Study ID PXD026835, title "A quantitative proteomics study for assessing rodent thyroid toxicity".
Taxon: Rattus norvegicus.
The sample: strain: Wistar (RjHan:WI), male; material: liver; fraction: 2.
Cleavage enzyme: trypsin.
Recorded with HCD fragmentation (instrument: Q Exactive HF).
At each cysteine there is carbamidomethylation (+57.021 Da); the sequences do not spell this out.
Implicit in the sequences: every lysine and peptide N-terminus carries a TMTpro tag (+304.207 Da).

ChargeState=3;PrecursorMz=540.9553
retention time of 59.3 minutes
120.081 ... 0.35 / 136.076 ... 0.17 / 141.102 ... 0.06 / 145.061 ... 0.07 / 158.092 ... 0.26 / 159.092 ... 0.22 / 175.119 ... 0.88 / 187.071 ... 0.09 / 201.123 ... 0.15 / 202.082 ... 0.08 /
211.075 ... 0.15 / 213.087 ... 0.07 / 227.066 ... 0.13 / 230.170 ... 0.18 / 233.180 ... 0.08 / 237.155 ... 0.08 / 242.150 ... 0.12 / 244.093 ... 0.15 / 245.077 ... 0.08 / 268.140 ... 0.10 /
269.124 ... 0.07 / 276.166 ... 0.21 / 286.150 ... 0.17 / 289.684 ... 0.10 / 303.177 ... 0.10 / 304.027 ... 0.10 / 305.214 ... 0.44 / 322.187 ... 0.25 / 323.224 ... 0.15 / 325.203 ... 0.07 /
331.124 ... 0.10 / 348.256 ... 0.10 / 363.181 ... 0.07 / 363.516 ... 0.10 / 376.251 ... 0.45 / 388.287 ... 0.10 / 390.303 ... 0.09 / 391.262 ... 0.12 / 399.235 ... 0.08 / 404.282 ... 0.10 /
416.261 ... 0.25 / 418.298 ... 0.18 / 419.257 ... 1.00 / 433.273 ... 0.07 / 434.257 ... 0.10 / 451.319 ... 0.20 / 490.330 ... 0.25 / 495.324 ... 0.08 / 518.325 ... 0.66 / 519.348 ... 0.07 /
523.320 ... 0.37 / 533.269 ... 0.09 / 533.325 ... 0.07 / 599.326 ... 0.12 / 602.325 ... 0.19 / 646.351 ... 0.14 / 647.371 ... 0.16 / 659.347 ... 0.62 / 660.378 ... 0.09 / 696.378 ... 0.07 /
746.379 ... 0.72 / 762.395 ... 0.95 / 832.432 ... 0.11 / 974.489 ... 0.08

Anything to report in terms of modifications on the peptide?
No modification to report.

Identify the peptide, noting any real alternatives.
NVEDLSGGELQR
Confidence: secure, 99%

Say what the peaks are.
| m/z | ion |
|---|---|
| 145.06 | int(SG) |
| 158.09 | y1-NH3 |
| 175.12 | y1 |
| 187.07 | int(GE) |
| 201.12 | int(LS) |
| 202.08 | int(SGG) |
| 227.07 | int(ED-H2O) |
| 242.15 | int(LQ) |
| 244.09 | int(GGE) |
| 245.08 | int(ED) |
| 286.15 | y2-NH3 |
| 303.18 | y2 |
| 305.21 | whole tag |
| 331.12 | int(SGGE) |
| 391.26 | a1 |
| 399.24 | y3-NH3 |
| 416.26 | y3 |
| 419.26 | b1 |
| 490.33 | a2 |
| 518.33 | b2 |
| 602.33 | y5 |
| 647.37 | b3 |
| 659.35 | y6 |
| 746.38 | y7 |
| 762.40 | b4 |
| 974.49 | y9 |